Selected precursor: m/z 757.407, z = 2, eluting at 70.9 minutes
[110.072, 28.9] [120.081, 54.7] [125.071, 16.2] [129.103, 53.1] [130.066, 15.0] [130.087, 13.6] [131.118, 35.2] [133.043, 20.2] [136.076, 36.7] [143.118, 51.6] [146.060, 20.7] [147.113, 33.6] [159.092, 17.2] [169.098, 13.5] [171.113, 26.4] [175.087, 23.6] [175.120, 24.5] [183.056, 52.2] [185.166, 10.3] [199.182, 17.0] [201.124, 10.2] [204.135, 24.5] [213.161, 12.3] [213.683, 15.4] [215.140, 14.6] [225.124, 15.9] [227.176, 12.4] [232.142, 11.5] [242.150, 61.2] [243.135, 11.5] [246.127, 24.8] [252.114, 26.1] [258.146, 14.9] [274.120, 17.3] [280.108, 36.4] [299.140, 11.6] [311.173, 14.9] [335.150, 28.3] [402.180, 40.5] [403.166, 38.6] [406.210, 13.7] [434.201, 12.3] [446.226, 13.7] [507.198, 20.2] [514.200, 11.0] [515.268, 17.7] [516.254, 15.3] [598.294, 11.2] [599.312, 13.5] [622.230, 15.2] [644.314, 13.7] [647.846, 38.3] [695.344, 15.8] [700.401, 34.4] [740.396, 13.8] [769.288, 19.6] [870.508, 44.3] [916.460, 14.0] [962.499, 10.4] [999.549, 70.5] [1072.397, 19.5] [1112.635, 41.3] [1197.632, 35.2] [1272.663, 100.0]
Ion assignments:
175.12	y1+
434.20	y3+
870.51	y7+
999.55	y8+
1112.64	y9+
1272.66	y10+
242.15	b2+
402.18	b3+
515.27	b4+
644.31	b5+
740.40	y6-NH3+
225.12	b2-NH3+
403.17	internal C[+57.0215]LE
516.25	internal C[+57.0215]LEI
133.04	immonium C(cam)
Putative peptide: LQC[+57.0215]LEIPILSD[+57.0215]R
Conf.: 0.70
Next best: another sequence or form (confidence 0.30)
Neutral mass: 1512.799 Da

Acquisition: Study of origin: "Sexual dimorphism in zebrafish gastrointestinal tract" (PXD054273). The sample was taken from Danio rerio. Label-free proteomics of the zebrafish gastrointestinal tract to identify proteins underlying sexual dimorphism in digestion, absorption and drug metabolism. Sample details: material: gastrointestinal tract. The proteins had been digested by trypsin. The peptide ions were fragmented by HCD; the mass spectrometer was Q Exactive HF.